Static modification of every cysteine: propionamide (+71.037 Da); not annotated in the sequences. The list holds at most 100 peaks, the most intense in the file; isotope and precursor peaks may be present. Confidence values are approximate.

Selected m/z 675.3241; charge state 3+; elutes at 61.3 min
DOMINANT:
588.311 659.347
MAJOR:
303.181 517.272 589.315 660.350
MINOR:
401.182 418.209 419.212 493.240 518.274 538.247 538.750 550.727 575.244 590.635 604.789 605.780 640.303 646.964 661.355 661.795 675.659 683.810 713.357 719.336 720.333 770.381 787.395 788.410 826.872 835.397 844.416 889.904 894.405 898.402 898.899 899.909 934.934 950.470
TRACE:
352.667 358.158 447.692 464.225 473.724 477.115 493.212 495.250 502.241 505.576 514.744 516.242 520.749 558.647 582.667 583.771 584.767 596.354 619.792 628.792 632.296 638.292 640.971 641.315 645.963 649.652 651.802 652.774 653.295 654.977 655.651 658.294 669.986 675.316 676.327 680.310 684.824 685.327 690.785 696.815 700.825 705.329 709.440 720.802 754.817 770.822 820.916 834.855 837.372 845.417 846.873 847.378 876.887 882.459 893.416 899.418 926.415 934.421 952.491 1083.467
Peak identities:
303.181 y3 +GAR
418.209 y4 +D
517.272 y5 +V
588.311 y6 +A
659.347 y7 +A
787.395 y8 +Q
950.470 y9 +Y
876.887 y16²⁺
889.904 b17²⁺
401.182 y4-NH3
770.381 y8-NH3
675.316 p³⁺
419.212 y4 M+1
518.274 y5 M+1
589.315 y6 M+1
660.350 y7 M+1
661.355 y7 M+2
Match: LASTLVHLGEYQAAVDGAR with an iron(III) ion in place of three protons (+52.911 Da); the site is not settled
Match probability: 0.90
Protein match: Clathrin heavy chain 1 (CLTC, Q00610); Residues: 1227-1245; Observed mass: 2022.950 Da

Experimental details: In terms of species, the sample is from Homo sapiens. Sample details: material: cerebral cortex; clinical group: Alzheimer disease; extract: sarkosyl-insoluble fraction. Digestion was done with trypsin. MS instrument: timsTOF Pro.